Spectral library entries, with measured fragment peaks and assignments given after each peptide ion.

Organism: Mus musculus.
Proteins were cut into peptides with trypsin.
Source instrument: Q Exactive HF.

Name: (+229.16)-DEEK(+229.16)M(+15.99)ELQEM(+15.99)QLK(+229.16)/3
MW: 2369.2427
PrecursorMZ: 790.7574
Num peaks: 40
101.072 12 Q immonium
169.097 9
173.150 8
175.119 13
188.160 8
230.171 100 cleaved tag
240.098 13
257.125 9
273.213 9
284.125 8
301.244 20
329.239 16
345.197 13 b1
376.276 58 y1
386.261 10
433.298 11
446.245 8 a2
460.279 10
466.777 13
474.240 8 b2
480.774 8 b4++
489.361 14 y2
504.335 8
572.817 10
586.815 21
588.340 12
601.388 46
603.283 10 b3
617.419 9 y3
643.351 8
653.383 9
700.459 13 y4-CH4SO
707.387 15
716.398 11
719.745 10
748.091 27
771.907 10
829.500 10 y5-CH4SO
844.457 8
1043.071 10
P(correct): 0.99